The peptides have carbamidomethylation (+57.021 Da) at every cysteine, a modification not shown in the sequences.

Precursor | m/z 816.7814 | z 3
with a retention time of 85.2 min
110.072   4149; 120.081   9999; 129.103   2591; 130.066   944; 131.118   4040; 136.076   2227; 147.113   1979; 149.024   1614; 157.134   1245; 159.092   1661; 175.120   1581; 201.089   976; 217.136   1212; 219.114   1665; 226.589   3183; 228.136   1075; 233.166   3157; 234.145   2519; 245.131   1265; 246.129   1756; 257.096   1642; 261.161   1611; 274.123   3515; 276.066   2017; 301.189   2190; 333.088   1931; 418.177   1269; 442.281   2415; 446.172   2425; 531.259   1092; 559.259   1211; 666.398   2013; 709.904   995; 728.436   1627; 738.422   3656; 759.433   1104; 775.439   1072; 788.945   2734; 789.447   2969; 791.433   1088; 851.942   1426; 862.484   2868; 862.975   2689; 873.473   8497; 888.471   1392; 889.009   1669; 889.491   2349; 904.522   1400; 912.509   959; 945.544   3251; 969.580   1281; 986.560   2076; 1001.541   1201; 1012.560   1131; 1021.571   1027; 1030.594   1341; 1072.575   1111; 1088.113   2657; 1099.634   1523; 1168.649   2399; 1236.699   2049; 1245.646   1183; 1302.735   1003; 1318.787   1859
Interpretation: ICDGILNLLEAHLIPAASLAESK - secure
Modifications: only the fixed ones
Elemental formula: C108H182N28O34S
Error: +5.3 ppm
Observed mass: 2447.322 Da
Fragment ions: 873.473 [y9] | 110.072 [H immonium] | 274.123 [b2] | 945.544 [y18++] | 1088.113 [y21++] | 129.103 [y1-H2O] | 234.145 [y2] | 446.172 [b4] | 986.560 [y10] | 1236.699 [y12] | 147.113 [y1] | 333.088 [int. CDG] | 246.129 [a2] | 889.009 [y17++] | 1099.634 [y11] | 1030.594 [y20++] | 418.177 [a4] | 559.259 [b5] | 1012.560 [b9] | 531.259 [a5] | 775.439 [y15++]

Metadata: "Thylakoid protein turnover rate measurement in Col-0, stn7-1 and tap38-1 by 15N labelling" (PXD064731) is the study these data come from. The sample comes from Arabidopsis thaliana. Sample conditions: strain: Col-0; genotype: wild type; treatment: 15N metabolic labelling. The peptides come from proteins digested with trypsin. Fragmentation: HCD; instrument: Orbitrap Exploris 240.